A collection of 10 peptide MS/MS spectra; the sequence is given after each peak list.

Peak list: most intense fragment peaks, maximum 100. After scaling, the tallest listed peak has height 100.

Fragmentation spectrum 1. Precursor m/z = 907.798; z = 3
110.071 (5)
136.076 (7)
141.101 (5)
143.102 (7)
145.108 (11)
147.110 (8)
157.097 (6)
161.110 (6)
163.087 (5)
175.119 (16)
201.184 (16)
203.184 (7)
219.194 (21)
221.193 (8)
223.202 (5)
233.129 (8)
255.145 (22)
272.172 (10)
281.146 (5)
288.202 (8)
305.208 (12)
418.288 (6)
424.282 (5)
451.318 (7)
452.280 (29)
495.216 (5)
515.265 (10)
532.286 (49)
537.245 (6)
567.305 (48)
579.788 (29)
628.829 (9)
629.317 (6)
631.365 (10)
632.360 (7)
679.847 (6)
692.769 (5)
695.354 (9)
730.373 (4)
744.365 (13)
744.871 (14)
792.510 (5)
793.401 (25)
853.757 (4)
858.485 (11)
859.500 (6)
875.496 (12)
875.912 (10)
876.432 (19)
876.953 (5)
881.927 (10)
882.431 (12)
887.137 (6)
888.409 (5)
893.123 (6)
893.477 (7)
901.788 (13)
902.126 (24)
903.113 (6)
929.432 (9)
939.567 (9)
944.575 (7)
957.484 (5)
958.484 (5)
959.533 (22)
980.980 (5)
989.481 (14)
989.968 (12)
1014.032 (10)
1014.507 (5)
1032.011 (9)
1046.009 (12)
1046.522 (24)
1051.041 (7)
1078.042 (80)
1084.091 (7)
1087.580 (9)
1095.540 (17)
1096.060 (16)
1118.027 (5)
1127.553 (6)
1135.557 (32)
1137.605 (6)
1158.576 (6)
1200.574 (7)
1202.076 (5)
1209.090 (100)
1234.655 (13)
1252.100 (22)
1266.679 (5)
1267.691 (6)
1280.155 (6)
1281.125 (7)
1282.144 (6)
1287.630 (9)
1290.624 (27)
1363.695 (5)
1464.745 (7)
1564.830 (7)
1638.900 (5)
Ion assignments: 175.119 is y1; 272.172 is y2; 532.286 is y4; 631.365 is y5; 858.485 is y7; 959.533 is y8; 1087.580 is y9; 1234.655 is y10; 1363.695 is y11; 1464.745 is y12; 957.484 is y16++; 1014.032 is y17++; 1078.042 is y19++; 1135.557 is y20++; 452.280 is b1; 567.305 is b2; 695.354 is b4; 1158.576 is b8; 255.145 is y2-NH3; 515.265 is y4-NH3; 424.282 is a1; 901.788 is precursor-H2O+++; 902.126 is precursor-NH3+++; 136.076 is immonium Y
Sequence: (+304.21)-FDGALNVDVTEFQTNLVPYPR + a sodium ion in place of a proton (+21.982 Da) (site open)
Confidence: good, 90%
Protein match: Tubulin alpha chain (Q5G916); Precursor neutral mass: 2720.372 Da

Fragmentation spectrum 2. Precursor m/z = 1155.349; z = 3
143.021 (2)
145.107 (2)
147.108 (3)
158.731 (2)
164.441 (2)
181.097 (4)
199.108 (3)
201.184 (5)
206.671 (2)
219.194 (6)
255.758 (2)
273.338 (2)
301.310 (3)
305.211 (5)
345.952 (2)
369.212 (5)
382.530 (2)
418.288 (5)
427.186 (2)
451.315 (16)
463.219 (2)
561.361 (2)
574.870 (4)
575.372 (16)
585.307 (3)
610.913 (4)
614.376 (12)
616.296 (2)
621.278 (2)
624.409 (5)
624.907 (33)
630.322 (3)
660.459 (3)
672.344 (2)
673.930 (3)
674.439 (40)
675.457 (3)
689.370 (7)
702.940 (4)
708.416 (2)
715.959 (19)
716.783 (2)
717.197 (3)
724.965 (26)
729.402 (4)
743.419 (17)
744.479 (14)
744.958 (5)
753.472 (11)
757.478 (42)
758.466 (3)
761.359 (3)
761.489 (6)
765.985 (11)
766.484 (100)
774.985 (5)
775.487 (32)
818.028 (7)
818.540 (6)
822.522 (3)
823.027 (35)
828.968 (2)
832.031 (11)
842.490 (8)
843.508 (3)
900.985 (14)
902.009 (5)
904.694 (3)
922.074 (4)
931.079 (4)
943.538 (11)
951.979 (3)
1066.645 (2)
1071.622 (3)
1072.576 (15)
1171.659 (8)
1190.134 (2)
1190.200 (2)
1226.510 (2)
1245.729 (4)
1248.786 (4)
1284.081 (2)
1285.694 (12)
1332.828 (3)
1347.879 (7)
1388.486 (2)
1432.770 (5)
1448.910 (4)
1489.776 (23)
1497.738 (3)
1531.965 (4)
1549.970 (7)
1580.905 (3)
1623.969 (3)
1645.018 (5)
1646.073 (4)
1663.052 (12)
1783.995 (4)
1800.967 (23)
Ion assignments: 451.315 is y1; 614.376 is y2; 743.419 is y3; 842.490 is y4; 943.538 is y5; 1072.576 is y6; 1171.659 is y7; 1285.694 is y8; 1432.770 is y9; 1489.776 is y10; 1800.967 is y13; 900.985 is y13++; 575.372 is b5++; 624.907 is b6++; 1347.879 is b7; 674.439 is b7++; 1448.910 is b8; 724.965 is b8++; 1549.970 is b9; 775.487 is b9++; 1663.052 is b10; 832.031 is b10++; 931.079 is b12++; 715.959 is b8-H2O++; 1531.965 is b9-H2O; 766.484 is b9-H2O++; 823.027 is b10-H2O++; 922.074 is b12-H2O++; 181.097 is PT-H2O internal; 199.108 is PT internal; 369.212 is PTIG internal; 630.322 is PTIGFN internal; 305.211 is tag ion
Sequence: (+304.21)-LK(+304.21)LGEVVTTIPTIGFNVETVEYK(+304.21) selected as M+1
Confidence: firm, 99%
Protein match: ADP-ribosylation factor (Arf1, B7FR50); Precursor neutral mass: 3463.025 Da (M+1 peak)

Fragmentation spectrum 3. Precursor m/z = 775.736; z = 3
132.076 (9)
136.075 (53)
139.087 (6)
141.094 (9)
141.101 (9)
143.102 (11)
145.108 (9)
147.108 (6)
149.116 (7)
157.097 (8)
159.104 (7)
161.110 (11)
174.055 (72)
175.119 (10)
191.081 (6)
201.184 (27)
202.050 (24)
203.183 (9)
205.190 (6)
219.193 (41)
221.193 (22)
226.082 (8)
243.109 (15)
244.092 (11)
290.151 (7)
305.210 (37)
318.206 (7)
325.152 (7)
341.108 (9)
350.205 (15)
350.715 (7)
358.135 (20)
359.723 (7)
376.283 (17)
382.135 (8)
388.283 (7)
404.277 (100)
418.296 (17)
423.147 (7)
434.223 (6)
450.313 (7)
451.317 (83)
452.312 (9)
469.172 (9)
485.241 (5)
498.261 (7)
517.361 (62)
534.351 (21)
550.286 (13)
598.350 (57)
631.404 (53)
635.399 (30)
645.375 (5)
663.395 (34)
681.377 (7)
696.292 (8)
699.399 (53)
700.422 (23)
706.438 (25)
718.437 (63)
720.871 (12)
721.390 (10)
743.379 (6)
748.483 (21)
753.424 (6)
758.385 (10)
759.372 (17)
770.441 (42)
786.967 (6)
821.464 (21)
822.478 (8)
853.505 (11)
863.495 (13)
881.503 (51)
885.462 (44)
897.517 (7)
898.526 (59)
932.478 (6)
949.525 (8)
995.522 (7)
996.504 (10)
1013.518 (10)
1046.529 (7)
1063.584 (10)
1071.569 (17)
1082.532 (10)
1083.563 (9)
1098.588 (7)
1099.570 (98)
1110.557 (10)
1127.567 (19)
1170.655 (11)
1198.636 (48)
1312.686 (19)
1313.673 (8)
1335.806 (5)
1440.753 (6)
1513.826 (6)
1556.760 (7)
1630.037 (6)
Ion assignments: 451.317 is y1; 598.350 is y2; 699.399 is y3; 350.205 is y3++; 770.441 is y4; 885.462 is y5; 1013.518 is y6; 1127.567 is y7; 404.277 is b1; 517.361 is b2; 631.404 is b3; 718.437 is b4; 881.503 is b5; 1099.570 is b6; 1198.636 is b7; 1312.686 is b8; 1440.753 is b9; 534.351 is y2-CH4SO; 635.399 is y3-CH4SO; 318.206 is y3-CH4SO++; 706.438 is y4-CH4SO; 821.464 is y5-CH4SO; 434.223 is y5-H2O++; 949.525 is y6-CH4SO; 995.522 is y6-H2O; 996.504 is y6-NH3; 498.261 is y6-H2O++; 700.422 is b4-H2O; 863.495 is b5-H2O; 1082.532 is b6-NH3; 376.283 is a1; 853.505 is a5; 1071.569 is a6; 243.109 is NQ internal; 244.092 is QD internal; 358.135 is NQD internal; 469.172 is SYW(+31.99) internal; 136.075 is immonium Y; 305.210 is tag ion
Sequence: (+304.21)-VLNSYW(+31.99)VNQDATM(+15.99)K(+304.21)
Confidence: good, 90%
Protein match: Ribosomal protein L15 (PHATR_25714, B5Y502); Precursor neutral mass: 2324.186 Da

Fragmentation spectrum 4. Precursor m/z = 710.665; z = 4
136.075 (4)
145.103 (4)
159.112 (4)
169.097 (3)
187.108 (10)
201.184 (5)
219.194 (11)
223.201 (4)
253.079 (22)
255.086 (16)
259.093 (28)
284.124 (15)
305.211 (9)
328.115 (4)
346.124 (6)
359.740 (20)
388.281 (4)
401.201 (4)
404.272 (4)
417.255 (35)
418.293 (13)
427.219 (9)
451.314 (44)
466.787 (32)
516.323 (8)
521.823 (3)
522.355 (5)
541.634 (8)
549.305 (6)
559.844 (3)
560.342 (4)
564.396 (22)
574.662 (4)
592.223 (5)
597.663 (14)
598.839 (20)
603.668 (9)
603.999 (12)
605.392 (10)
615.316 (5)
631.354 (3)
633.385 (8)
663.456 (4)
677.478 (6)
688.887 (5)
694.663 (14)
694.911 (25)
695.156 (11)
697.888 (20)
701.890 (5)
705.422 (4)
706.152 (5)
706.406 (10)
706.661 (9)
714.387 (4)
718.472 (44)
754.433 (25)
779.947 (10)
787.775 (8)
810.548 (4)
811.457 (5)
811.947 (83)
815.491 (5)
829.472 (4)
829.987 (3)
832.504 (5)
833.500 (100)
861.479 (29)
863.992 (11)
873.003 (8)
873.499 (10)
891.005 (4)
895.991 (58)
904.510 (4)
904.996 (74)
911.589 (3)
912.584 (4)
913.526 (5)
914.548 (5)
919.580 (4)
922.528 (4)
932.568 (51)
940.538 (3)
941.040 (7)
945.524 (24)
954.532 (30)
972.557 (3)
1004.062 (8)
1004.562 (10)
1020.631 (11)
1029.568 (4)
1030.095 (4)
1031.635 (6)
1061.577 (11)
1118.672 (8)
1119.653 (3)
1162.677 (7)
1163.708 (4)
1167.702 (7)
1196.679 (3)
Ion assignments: 451.314 is y1; 522.355 is y2; 605.392 is y3; 718.472 is y4; 359.740 is y4++; 833.500 is y5; 417.255 is y5++; 932.568 is y6; 466.787 is y6++; 1031.635 is y7; 516.323 is y7++; 1118.672 is y8; 559.844 is y8++; 706.406 is y17+++; 418.293 is b1; 549.305 is b7++; 1196.679 is b8; 598.839 is b8++; 697.888 is b10++; 754.433 is b11++; 811.947 is b12++; 861.479 is b13++; 904.996 is b14++; 954.532 is b15++; 1004.062 is b16++; 1061.577 is b17++; 815.491 is y5-H2O; 914.548 is y6-H2O; 688.887 is b10-H2O++; 895.991 is b14-H2O++; 945.524 is b15-H2O++; 694.663 is precursor-CH4SO++++; 706.152 is precursor-H2O++++; 159.112 is VS-CO internal; 169.097 is VS-H2O internal; 187.108 is VS internal; 401.201 is DVSV internal; 427.219 is PTID internal; 305.211 is tag ion; 560.342 is y8++ isotope; 694.911 is precursor-CH4SO++++ isotope; 695.156 is precursor-CH4SO++++ 2nd isotope; 1004.562 is b16++ isotope
Sequence: (+304.21)-ITGM(+15.99)AFRVPTIDVSVVDLT(-18.01)AK(+304.21)
Confidence: good, 90%
Protein match: Glyceraldehyde-3-phosphate dehydrogenase (GapC1, Q9M7R4); Precursor neutral mass: 2838.631 Da

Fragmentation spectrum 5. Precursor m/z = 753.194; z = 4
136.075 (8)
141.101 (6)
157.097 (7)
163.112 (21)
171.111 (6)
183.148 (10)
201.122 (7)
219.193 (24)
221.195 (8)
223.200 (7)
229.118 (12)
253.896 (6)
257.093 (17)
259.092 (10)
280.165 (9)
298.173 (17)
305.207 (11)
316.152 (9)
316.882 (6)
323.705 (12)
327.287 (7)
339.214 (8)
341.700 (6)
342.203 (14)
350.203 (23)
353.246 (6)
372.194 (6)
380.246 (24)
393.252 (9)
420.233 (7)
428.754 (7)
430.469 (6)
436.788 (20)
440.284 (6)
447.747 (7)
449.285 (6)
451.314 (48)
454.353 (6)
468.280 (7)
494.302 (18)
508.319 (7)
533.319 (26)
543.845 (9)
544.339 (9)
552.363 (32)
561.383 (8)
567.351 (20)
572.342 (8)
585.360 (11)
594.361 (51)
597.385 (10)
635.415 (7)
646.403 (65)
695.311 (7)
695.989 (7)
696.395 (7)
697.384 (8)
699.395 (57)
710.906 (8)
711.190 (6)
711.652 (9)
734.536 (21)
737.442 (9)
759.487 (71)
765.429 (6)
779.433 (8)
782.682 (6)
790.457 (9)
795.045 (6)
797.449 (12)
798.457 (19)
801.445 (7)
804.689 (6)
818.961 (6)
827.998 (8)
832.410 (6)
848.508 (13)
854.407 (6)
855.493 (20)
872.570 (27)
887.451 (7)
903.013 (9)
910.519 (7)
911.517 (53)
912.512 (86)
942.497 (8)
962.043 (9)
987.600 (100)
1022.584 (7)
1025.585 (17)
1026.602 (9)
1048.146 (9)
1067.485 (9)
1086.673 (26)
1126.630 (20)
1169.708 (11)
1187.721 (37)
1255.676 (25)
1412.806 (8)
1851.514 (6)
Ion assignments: 451.314 is y1; 552.363 is y2; 699.395 is y3; 350.203 is y3++; 798.457 is y4; 855.493 is y5; 912.512 is y6; 1025.585 is y7; 1126.630 is y8; 1255.676 is y9; 911.517 is y15++; 962.043 is y16++; 420.233 is b1; 533.319 is b2; 646.403 is b3; 759.487 is b4; 872.570 is b5; 987.600 is b6; 1086.673 is b7; 1187.721 is b8; 848.508 is y6-CH4SO; 447.747 is y6-H2O++; 697.384 is y11-H2O++; 797.449 is y13-H2O++; 903.013 is y15-NH3++; 1169.708 is b8-H2O; 157.097 is GV internal; 171.111 is LG internal; 201.122 is VT internal; 229.118 is LD internal; 280.165 is VTP-H2O internal; 298.173 is VTP internal; 342.203 is LLD internal; 468.280 is PLSLG internal
Sequence: (+304.21)-DILLLDVTPLSLGVETLGGVM(+15.99)TK(+304.21) selected as M+1
Confidence: firm, 99%
Protein match: Chaperone protein dnaK (dnaK, A0T0H7); Precursor neutral mass: 3008.747 Da (M+1 peak)

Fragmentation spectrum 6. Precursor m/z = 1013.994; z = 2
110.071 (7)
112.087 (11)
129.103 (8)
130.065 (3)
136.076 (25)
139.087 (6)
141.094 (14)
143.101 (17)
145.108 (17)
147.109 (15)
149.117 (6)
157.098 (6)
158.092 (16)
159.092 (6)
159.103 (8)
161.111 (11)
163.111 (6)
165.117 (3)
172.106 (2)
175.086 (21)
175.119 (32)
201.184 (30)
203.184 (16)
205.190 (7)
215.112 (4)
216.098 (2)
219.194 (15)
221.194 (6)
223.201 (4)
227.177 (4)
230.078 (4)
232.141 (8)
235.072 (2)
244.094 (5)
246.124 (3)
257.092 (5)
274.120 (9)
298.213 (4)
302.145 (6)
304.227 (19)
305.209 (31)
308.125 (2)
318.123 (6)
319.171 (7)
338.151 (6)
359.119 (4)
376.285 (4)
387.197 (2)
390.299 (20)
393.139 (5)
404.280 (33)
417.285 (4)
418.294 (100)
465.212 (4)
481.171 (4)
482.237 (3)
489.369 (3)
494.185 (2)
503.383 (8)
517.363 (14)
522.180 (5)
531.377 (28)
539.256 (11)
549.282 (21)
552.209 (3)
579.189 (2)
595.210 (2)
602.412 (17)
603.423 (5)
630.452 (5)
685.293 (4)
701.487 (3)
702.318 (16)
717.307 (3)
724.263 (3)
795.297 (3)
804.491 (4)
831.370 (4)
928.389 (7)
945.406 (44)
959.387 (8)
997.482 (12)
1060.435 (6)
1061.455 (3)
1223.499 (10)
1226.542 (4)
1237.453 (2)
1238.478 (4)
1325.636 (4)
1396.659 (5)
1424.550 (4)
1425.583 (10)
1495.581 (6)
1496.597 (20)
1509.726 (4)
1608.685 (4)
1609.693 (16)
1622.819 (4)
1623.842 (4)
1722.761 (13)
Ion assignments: 175.119 is y1; 232.141 is y2; 319.171 is y3; 482.237 is y4; 539.256 is y5; 702.318 is y6; 831.370 is y7; 945.406 is y8; 1060.435 is y9; 1223.499 is y10; 1425.583 is y11; 1496.597 is y12; 1609.693 is y13; 418.294 is b1; 531.377 is b2; 602.412 is b3; 804.491 is b4; 158.092 is y1-NH3; 215.112 is y2-NH3; 302.145 is y3-NH3; 465.212 is y4-NH3; 685.293 is y6-NH3; 928.389 is y8-NH3; 390.299 is a1; 503.383 is a2; 216.098 is NE-CO internal; 230.078 is DN internal; 244.094 is NE internal; 246.124 is AW(+15.99)-CO internal; 274.120 is AW(+15.99) internal; 308.125 is GYS internal; 359.119 is DNE internal; 393.139 is YDN internal; 481.171 is W(+15.99)YD internal; 522.180 is YDNE internal; 552.209 is AW(+15.99)YD internal; 112.087 is immonium R-NH3; 136.076 is immonium Y; 159.092 is immonium W
Sequence: (+304.21)-LIAW(+15.99)YDNEYGYSGR
Confidence: good, 90%
Protein match: Glyceraldehyde-3-phosphate dehydrogenase (GapC1, Q9M7R4); Precursor neutral mass: 2025.973 Da

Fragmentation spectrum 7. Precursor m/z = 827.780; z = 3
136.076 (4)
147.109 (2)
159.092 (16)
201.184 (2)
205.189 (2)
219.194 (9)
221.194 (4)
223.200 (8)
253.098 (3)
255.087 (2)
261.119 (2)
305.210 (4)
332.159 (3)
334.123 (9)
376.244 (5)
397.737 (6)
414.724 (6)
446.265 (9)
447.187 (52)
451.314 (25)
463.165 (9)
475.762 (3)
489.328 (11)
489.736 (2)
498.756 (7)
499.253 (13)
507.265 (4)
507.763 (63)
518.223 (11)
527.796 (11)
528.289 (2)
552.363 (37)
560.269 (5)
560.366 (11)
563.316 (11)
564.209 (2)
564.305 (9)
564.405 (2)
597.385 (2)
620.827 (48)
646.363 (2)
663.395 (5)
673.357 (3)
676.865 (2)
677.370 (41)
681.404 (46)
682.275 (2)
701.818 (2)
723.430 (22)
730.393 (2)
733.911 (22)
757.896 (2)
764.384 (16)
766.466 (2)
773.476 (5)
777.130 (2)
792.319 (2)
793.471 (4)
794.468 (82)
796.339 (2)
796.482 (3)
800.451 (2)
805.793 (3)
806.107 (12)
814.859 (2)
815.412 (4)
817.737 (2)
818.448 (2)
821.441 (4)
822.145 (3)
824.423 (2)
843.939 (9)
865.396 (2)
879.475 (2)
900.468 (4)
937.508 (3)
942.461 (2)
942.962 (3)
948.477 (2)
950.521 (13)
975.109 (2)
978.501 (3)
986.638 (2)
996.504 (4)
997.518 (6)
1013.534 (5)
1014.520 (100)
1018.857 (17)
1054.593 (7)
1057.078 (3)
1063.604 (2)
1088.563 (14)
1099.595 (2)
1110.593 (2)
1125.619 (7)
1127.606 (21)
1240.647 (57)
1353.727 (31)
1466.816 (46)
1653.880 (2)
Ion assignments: 451.314 is y1; 552.363 is y2; 681.404 is y3; 414.724 is y4++; 1014.520 is y5; 507.763 is y5++; 1127.606 is y6; 564.305 is y6++; 843.939 is y11++; 996.504 is y14++; 376.244 is b1; 489.328 is b2; 560.366 is b3; 723.430 is b4; 794.468 is b5; 1054.593 is b7; 1125.619 is b8; 1240.647 is b9; 1353.727 is b10; 1466.816 is b11; 663.395 is y3-H2O; 950.521 is y5-CH4SO; 475.762 is y5-CH4SO++; 498.756 is y5-H2O++; 499.253 is y5-NH3++; 1063.604 is y6-CH4SO; 821.441 is precursor-H2O+++; 332.159 is YAP internal; 334.123 is WM(+15.99) internal; 447.187 is PYAD internal; 463.165 is WM(+15.99)E internal; 560.269 is PYADL internal; 564.209 is WM(+15.99)ET internal; 673.357 is PYADLI internal; 136.076 is immonium Y; 159.092 is immonium W; 305.210 is tag ion
Sequence: (+304.21)-AIAYAPYADLIWM(+15.99)ETK(+304.21) selected as M+1
Confidence: firm, 98%
Protein match: Isocitrate lyase (PTTT1_LOCUS15893, A0A8J9SJ98); Precursor neutral mass: 2480.318 Da (M+1 peak)

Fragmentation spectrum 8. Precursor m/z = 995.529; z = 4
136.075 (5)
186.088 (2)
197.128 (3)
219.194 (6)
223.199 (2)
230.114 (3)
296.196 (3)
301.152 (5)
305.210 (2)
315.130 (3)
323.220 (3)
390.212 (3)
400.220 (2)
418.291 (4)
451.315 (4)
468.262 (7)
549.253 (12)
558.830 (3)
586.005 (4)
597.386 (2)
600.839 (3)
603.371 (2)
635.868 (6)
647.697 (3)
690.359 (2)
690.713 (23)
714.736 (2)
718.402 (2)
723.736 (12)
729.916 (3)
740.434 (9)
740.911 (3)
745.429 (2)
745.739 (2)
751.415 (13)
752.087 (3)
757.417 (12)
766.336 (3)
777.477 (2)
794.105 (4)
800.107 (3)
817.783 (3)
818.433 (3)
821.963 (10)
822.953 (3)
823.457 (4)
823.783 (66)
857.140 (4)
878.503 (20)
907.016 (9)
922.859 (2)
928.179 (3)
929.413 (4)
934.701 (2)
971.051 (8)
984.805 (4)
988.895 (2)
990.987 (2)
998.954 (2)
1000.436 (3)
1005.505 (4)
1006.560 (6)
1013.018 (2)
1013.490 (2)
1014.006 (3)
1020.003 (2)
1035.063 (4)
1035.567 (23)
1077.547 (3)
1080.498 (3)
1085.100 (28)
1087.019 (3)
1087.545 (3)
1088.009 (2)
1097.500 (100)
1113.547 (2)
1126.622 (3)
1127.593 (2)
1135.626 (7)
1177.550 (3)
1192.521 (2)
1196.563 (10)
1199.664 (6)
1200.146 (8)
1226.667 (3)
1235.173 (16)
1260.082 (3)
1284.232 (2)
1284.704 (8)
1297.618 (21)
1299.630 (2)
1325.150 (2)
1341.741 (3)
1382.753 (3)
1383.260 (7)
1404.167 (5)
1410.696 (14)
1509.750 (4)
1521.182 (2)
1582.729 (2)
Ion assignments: 390.212 is y3; 766.336 is y6; 929.413 is y7; 1000.436 is y8; 1097.500 is y9; 549.253 is y9++; 1196.563 is y10; 1297.618 is y11; 1410.696 is y12; 1509.750 is y13; 740.434 is b8++; 821.963 is b9++; 878.503 is b10++; 907.016 is b11++; 971.051 is b12++; 1035.567 is b13++; 1085.100 is b14++; 1135.626 is b15++; 1199.664 is b16++; 1235.173 is b17++; 1284.704 is b18++; 1126.622 is b15-H2O++; 1226.667 is b17-NH3++; 1382.753 is b20-H2O++; 1383.260 is b20-NH3++; 186.088 is GQ internal; 197.128 is VP internal; 230.114 is TQ internal; 301.152 is TQA internal; 315.130 is GQE internal; 400.220 is VTQA internal; 136.075 is immonium Y; 305.210 is tag ion
Sequence: (+304.21)-K(+304.21)LINDATDYLGQEVTQAVITVPAYFNDSQR selected as M+1
Confidence: good, 95%
Protein match: Chaperone protein dnaK (dnaK, A0T0H7); Precursor neutral mass: 3978.087 Da (M+1 peak)

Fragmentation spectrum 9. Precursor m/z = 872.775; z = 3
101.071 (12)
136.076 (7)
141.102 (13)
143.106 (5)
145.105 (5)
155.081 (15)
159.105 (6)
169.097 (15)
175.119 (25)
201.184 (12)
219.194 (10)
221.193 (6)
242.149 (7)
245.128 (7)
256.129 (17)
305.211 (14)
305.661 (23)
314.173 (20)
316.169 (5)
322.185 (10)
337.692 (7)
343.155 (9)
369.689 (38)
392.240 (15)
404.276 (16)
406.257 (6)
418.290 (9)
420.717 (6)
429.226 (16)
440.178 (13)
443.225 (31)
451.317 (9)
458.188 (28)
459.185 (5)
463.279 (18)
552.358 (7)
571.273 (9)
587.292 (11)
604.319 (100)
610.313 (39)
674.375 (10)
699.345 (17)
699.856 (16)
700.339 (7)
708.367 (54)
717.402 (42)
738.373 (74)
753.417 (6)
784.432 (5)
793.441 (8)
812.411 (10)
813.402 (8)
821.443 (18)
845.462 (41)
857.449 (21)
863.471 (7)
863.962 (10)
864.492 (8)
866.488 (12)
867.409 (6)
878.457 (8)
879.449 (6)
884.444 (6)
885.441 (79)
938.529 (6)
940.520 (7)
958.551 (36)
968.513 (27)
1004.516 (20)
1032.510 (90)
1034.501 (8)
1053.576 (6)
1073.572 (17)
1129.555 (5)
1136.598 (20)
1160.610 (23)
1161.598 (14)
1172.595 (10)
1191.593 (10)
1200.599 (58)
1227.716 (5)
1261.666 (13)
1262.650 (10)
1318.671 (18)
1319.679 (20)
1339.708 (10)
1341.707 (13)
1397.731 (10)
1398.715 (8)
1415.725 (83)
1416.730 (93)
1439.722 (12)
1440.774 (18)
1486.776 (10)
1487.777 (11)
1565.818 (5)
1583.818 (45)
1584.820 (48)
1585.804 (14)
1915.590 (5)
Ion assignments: 175.119 is y1; 322.185 is y2; 604.319 is y5; 717.402 is y6; 845.462 is y7; 958.551 is y8; 1073.572 is y9; 1160.610 is y10; 1261.666 is y11; 1318.671 is y12; 1415.725 is y13; 708.367 is y13++; 1486.776 is y14; 1583.818 is y15; 392.240 is b1; 463.279 is b2; 610.313 is b3; 738.373 is b4; 885.441 is b5; 1032.510 is b6; 1129.555 is b7; 1200.599 is b8; 587.292 is y5-NH3; 1397.731 is y13-H2O; 1398.715 is y13-NH3; 699.856 is y13-NH3++; 1565.818 is y15-H2O; 674.375 is b4-CH4SO; 821.443 is b5-CH4SO; 968.513 is b6-CH4SO; 1136.598 is b8-CH4SO; 857.449 is a5; 1004.516 is a6; 141.102 is PA-CO internal; 155.081 is PG internal; 169.097 is PA internal; 242.149 is LQ internal; 245.128 is FP internal; 256.129 is PGT internal; 458.188 is PGTSD internal; 571.273 is PGTSDL internal; 101.071 is immonium Q; 305.211 is tag ion; 1319.679 is y12 isotope; 1416.730 is y13 isotope; 1487.777 is y14 isotope; 1584.820 is y15 isotope
Sequence: (+304.21)-SAM(+15.99)QFFPAPGTSDLQLPNAFR selected as M+1
Confidence: firm, 99%
Precursor neutral mass: 2615.303 Da (M+1 peak)

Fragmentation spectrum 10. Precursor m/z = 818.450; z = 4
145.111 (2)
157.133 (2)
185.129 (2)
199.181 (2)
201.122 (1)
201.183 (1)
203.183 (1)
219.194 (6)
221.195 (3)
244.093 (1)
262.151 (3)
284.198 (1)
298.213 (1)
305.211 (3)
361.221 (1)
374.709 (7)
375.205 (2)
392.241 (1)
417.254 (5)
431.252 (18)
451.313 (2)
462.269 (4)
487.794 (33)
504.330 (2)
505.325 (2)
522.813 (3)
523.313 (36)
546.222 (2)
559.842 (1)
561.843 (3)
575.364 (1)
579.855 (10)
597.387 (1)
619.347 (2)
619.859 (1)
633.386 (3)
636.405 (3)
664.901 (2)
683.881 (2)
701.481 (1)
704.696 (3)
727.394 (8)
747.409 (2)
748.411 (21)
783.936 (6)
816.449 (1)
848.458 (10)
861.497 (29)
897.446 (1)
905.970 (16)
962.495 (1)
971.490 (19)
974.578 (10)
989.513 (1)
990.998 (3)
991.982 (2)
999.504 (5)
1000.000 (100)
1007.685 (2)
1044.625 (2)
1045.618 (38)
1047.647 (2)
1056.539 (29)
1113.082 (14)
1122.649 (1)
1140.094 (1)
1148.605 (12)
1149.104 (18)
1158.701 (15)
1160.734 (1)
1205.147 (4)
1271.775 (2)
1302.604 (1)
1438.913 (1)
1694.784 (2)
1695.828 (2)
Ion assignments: 262.151 is y2; 361.221 is y3; 462.269 is y4; 504.330 is y6++; 561.843 is y7++; 619.347 is y8++; 683.881 is y9++; 727.394 is y10++; 783.936 is y11++; 848.458 is y12++; 905.970 is y13++; 971.490 is y14++; 1000.000 is y15++; 1056.539 is y16++; 704.696 is y16+++; 1113.082 is y17++; 1148.605 is y18++; 1205.147 is y19++; 392.241 is b1; 505.325 is b2; 633.386 is b3; 748.411 is b4; 861.497 is b5; 974.578 is b6; 1045.618 is b7; 1158.701 is b8; 1271.775 is b9; 897.446 is y13-NH3++; 962.495 is y14-H2O++; 990.998 is y15-H2O++; 1140.094 is y18-NH3++; 157.133 is IA-CO internal; 185.129 is IA internal; 201.122 is LS internal; 244.093 is QD internal; 284.198 is ILG internal; 298.213 is IIA internal; 305.211 is tag ion; 1149.104 is y18++ isotope
Sequence: (+304.21)-SLQDIIAILGMDELSEDDK(+304.21)LTVSR selected as M+1
Confidence: firm, 99%
Protein match: ATP synthase subunit beta (atpB, B7FS46); Precursor neutral mass: 3269.771 Da (M+1 peak)

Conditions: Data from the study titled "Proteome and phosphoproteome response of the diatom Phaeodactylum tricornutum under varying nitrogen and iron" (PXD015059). The specimen is from Phaeodactylum tricornutum. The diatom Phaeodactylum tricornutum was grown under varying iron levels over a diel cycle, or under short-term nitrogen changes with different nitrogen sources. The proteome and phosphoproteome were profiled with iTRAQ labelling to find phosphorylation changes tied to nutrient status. Proteolytic enzyme: trypsin. The data come from LTQ Orbitrap Velos.